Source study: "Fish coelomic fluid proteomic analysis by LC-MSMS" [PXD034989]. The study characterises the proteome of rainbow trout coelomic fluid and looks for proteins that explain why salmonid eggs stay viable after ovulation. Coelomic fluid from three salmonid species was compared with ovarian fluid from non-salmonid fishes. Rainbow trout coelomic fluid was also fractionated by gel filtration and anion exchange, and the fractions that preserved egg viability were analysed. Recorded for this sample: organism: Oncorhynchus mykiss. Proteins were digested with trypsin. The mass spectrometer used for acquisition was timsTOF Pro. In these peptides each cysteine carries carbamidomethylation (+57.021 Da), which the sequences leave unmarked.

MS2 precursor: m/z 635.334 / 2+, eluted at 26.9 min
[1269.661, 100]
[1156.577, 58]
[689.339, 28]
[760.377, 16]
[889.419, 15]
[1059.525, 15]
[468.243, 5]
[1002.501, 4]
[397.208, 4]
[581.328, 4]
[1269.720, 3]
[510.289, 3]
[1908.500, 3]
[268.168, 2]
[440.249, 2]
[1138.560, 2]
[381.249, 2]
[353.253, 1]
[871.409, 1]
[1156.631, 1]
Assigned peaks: 689.339 is y6, 760.377 is y7 +A, 889.419 is y8 +E, 1002.501 is y9 +L, 1059.525 is y10 +G, 1156.577 is y11 +P, 268.168 is b3 +IPG, 381.249 is b4 +L, 510.289 is b5 +E, 581.328 is b6 +A, 871.409 is y8-H2O, 1138.560 is y11-H2O, 353.253 is a4, 1269.661 is precursor, 397.208 is PGLE internal, 468.243 is PGLEA internal
Sequence: IPGLEAPMSQAR (confident, 99%)
Chemical formula: C54H92N16O17S
Share of listed intensity explained: 96%
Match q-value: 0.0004
Neutral mass: 1268.653 Da